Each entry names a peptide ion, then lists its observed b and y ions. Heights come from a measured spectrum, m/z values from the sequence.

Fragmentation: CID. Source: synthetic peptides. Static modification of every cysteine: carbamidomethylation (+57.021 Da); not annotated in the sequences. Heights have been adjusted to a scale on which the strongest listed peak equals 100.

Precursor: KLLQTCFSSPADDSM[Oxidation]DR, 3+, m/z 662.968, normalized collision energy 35
(242.168,1) (b4++)
(242.186,1) (b2+)
(262.610,1) (y4++)
(290.146,1) (y2+)
(292.692,1) (b5++)
(320.124,1) (y5++)
(355.270,2) (b3+)
(377.637,1) (y6++)
(413.156,1) (y7++)
(437.181,2) (y3+)
(446.241,2) (b7++)
(461.682,100) (y8++)
(483.329,4) (b4+)
(489.758,3) (b8++)
(505.198,21) (y9++)
(524.213,23) (y4+)
(533.273,7) (b9++)
(548.714,3) (y10++)
(581.800,3) (b10++)
(584.377,3) (b5+)
(617.318,11) (b11++)
(622.248,13) (y11++)
(639.240,12) (y5+)
(674.832,3) (b12++)
(702.264,4) (y12++)
(732.345,7) (b13++)
(744.407,6) (b6+)
(752.788,6) (y13++)
(754.267,22) (y6+)
(775.861,2) (b14++)
(816.817,2) (y14++)
(825.304,10) (y7+)
(849.379,4) (b15++)
(873.359,17) (y15++)
(891.476,8) (b7+)
(906.893,3) (b16++)
(922.357,40) (y8+)
(929.901,14) (y16++)
(978.508,10) (b8+)
(1009.389,6) (y9+)
(1065.540,35) (b9+)
(1096.421,2) (y10+)
(1162.593,1) (b10+)
(1233.630,1) (b11+)
(1243.490,1) (y11+)
(1348.657,1) (b12+)
(1504.568,1) (y13+)

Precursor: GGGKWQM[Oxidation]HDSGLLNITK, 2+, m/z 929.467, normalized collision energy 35
(300.167,2) (b4+)
(361.245,17) (y3+)
(423.258,4) (y8++)
(475.287,30) (y4+)
(486.246,12) (b5+)
(507.217,3) (b9++)
(549.301,3) (y10++)
(550.733,3) (b10++)
(579.243,9) (b11++)
(588.372,41) (y5+)
(614.305,20) (b6+)
(622.819,22) (y11++)
(635.785,15) (b12++)
(692.327,8) (b13++)
(701.456,12) (y6+)
(749.349,37) (b14++)
(758.477,27) (y7+)
(761.340,25) (b7+)
(779.888,25) (y13++)
(805.891,57) (b15++)
(843.935,15) (y14++)
(845.509,100) (y8+)
(856.415,76) (b16++)
(872.446,45) (y15++)
(898.399,93) (b8+)
(900.957,13) (y16++)
(960.536,31) (y9+)
(1013.426,66) (b9+)
(1097.595,46) (y10+)
(1100.458,13) (b10+)
(1157.479,14) (b11+)
(1244.630,18) (y11+)
(1270.563,26) (b12+)
(1372.689,11) (y12+)
(1383.647,27) (b13+)
(1497.690,16) (b14+)
(1558.768,26) (y13+)
(1610.774,11) (b15+)
(1711.822,6) (b16+)

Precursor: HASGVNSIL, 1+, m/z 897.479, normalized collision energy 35
(296.135,1) (b3+)
(332.218,1) (y3+)
(353.157,1) (b4+)
(446.261,1) (y4+)
(452.225,15) (b5+)
(545.329,1) (y5+)
(566.268,16) (b6+)
(602.351,1) (y6+)
(653.300,20) (b7+)
(689.383,11) (y7+)
(760.420,4) (y8+)
(766.384,100) (b8+)

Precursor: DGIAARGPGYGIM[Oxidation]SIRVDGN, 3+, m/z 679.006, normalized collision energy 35
(190.082,1) (y2+)
(280.643,1) (y5++)
(286.140,9) (b3+)
(305.109,6) (y3+)
(321.172,2) (b7++)
(337.185,2) (y6++)
(357.177,20) (b4+)
(380.701,2) (y7++)
(398.209,2) (b9++)
(404.178,11) (y4+)
(428.214,4) (b5+)
(454.219,11) (y8++)
(479.741,9) (b10++)
(508.251,12) (b11++)
(510.761,5) (y9++)
(539.271,11) (y10++)
(560.279,27) (y5+)
(564.793,55) (b12++)
(584.315,16) (b6+)
(620.803,13) (y11++)
(638.311,36) (b13++)
(641.337,23) (b7+)
(673.363,2) (y6+)
(681.827,3) (b14++)
(697.840,7) (y13++)
(726.351,17) (y14++)
(738.369,22) (b15++)
(738.389,22) (b8+)
(760.395,26) (y7+)
(795.411,70) (b9+)
(804.402,15) (y15++)
(816.420,79) (b16++)
(839.920,19) (y16++)
(865.954,82) (b17++)
(875.439,100) (y17++)
(907.430,28) (y8+)
(923.467,55) (b18++)
(931.981,4) (y18++)
(951.978,58) (b19++)
(958.474,10) (b10+)
(960.491,2) (y19++)
(1015.496,13) (b11+)
(1020.514,3) (y9+)
(1077.536,6) (y10+)
(1128.580,10) (b12+)
(1240.599,1) (y11+)
(1275.615,1) (b13+)
(1297.620,1) (y12+)
(1394.673,1) (y13+)

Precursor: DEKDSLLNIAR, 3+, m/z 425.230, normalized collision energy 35
(175.119,2) (y1+)
(180.124,1) (y3++)
(187.090,1) (b3++)
(237.145,16) (y4++)
(244.603,1) (b4++)
(245.077,6) (b2+)
(246.156,37) (y2+)
(288.119,1) (b5++)
(293.687,28) (y5++)
(344.661,15) (b6++)
(350.229,1) (y6++)
(359.240,27) (y3+)
(373.172,1) (b3+)
(393.745,1) (y7++)
(401.203,72) (b7++)
(451.259,1) (y8++)
(458.225,26) (b8++)
(473.283,100) (y4+)
(488.199,1) (b4+)
(514.767,18) (b9++)
(515.306,33) (y9++)
(550.285,2) (b10++)
(575.231,5) (b5+)
(586.367,16) (y5+)
(688.315,54) (b6+)
(699.451,1) (y6+)
(786.483,1) (y7+)
(801.399,11) (b7+)
(901.510,1) (y8+)
(915.442,7) (b8+)
(1028.526,1) (b9+)

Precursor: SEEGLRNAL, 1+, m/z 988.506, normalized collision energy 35
(317.182,1) (y3+)
(346.124,1) (b3+)
(403.146,2) (b4+)
(473.283,6) (y4+)
(516.230,4) (b5+)
(586.367,3) (y5+)
(643.389,93) (y6+)
(672.331,36) (b6+)
(772.431,100) (y7+)
(786.374,21) (b7+)
(857.411,15) (b8+)
(901.474,3) (y8+)

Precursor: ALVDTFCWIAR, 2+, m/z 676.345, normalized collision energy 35
(246.156,28) (y2+)
(284.197,16) (b3+)
(353.179,1) (y5++)
(359.240,22) (y3+)
(399.224,10) (b4+)
(477.237,3) (y7++)
(500.271,26) (b5+)
(534.750,3) (y8++)
(545.319,40) (y4+)
(584.284,82) (y9++)
(640.826,4) (y10++)
(647.340,27) (b6+)
(705.350,74) (y5+)
(807.371,20) (b7+)
(852.419,65) (y6+)
(953.466,45) (y7+)
(993.450,16) (b8+)
(1068.493,100) (y8+)
(1106.534,45) (b9+)
(1167.562,35) (y9+)
(1177.571,29) (b10+)
(1280.646,1) (y10+)

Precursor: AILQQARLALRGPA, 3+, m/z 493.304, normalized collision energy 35
(185.128,5) (b2+)
(187.108,1) (y2+)
(244.129,1) (y3+)
(257.161,1) (y5++)
(292.679,1) (y6++)
(298.213,2) (b3+)
(349.221,1) (y7++)
(391.238,3) (b7++)
(400.230,1) (y4+)
(426.271,4) (b4+)
(427.272,3) (y8++)
(447.780,3) (b8++)
(462.791,7) (y9++)
(483.298,7) (b9++)
(513.314,5) (y5+)
(526.820,6) (y10++)
(539.840,1) (b10++)
(554.330,1) (b5+)
(584.352,2) (y6+)
(590.849,14) (y11++)
(617.891,4) (b11++)
(625.367,1) (b6+)
(647.391,100) (y12++)
(697.436,2) (y7+)
(703.933,1) (y13++)
(781.468,1) (b7+)
(853.537,1) (y8+)
(894.552,1) (b8+)
(965.589,1) (b9+)

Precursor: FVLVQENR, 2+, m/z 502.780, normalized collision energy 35
(175.119,1) (y1+)
(247.144,41) (b2+)
(273.635,1) (y4++)
(289.162,6) (y2+)
(323.169,1) (y5++)
(360.228,23) (b3+)
(379.711,19) (y6++)
(418.204,11) (y3+)
(429.246,2) (y7++)
(459.297,18) (b4+)
(546.263,48) (y4+)
(587.355,6) (b5+)
(645.331,40) (y5+)
(716.398,4) (b6+)
(758.416,100) (y6+)
(830.441,1) (b7+)
(857.484,1) (y7+)

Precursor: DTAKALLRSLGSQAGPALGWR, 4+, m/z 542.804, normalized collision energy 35
(175.119,1) (y1+)
(181.103,1) (y2++)
(208.611,1) (b4++)
(209.614,1) (y3++)
(217.082,1) (b2+)
(244.129,1) (b5++)
(288.119,1) (b3+)
(290.512,1) (b8+++)
(300.671,1) (b6++)
(319.522,1) (b9+++)
(357.213,1) (b7++)
(357.217,1) (b10+++)
(361.198,6) (y2+)
(376.224,1) (b11+++)
(378.711,9) (y7++)
(405.235,1) (b12+++)
(414.230,3) (y8++)
(416.214,1) (b4+)
(418.220,60) (y3+)
(435.264,3) (b8++)
(478.780,3) (b9++)
(487.251,1) (b5+)
(521.775,2) (y10++)
(523.627,23) (y15+++)
(531.304,20) (y4+)
(535.322,1) (b10++)
(550.286,1) (y11++)
(561.321,1) (y16+++)
(563.833,3) (b11++)
(585.000,100) (y17+++)
(600.335,1) (b6+)
(602.341,9) (y5+)
(603.339,14) (b19+++)
(606.828,5) (y12++)
(607.349,5) (b12++)
(650.344,2) (y13++)
(651.378,1) (y19+++)
(665.365,2) (b20+++)
(671.378,21) (b13++)
(699.394,35) (y6+)
(706.896,22) (b14++)
(713.419,1) (b7+)
(735.407,48) (b15++)
(756.415,9) (y7+)
(819.452,73) (b17++)
(827.452,3) (y8+)
(841.478,1) (y16++)
(869.520,1) (b8+)
(875.994,1) (b18++)
(876.997,1) (y17++)
(904.505,1) (b19++)
(941.044,1) (y18++)
(955.511,1) (y9+)
(956.552,1) (b9+)
(976.563,1) (y19++)
(997.545,1) (b20++)
(1027.087,1) (y20++)
(1042.543,1) (y10+)
(1069.636,1) (b10+)
(1099.564,1) (y11+)
(1126.658,1) (b11+)
(1212.648,1) (y12+)
(1213.690,1) (b12+)
(1341.749,1) (b13+)
(1412.786,1) (b14+)